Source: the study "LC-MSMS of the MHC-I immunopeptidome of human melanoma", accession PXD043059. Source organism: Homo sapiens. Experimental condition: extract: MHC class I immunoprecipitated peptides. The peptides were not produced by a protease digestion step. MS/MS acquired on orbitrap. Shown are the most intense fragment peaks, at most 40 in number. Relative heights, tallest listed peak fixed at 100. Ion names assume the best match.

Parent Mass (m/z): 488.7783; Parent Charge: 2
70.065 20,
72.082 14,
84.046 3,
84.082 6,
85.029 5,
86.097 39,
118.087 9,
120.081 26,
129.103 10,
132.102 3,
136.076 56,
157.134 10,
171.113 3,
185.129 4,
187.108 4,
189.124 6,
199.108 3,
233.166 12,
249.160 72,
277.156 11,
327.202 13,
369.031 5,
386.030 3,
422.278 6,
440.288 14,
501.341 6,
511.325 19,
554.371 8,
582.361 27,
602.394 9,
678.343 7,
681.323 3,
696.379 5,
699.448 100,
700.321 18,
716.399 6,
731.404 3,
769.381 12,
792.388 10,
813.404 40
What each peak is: 132.102 [y1 +L], 189.124 [y2 +G], 716.399 [y7], 171.113 [y2-H2O], 233.166 [a2], 72.082 [imm(V)], 84.082 [imm(K-NH3)], 86.097 [imm(L/I)], 120.081 [imm(F)]
Call: FLDKVANGL - 0.90
Error: +3.2 ppm; Intensity explained: 18%; Cleavages seen: 3 of 8; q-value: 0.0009; Protein match: Major facilitator superfamily domain-containing protein 12 (MFSD12, Q6NUT3); Organism: Homo sapiens; Measured neutral mass: 975.542 Da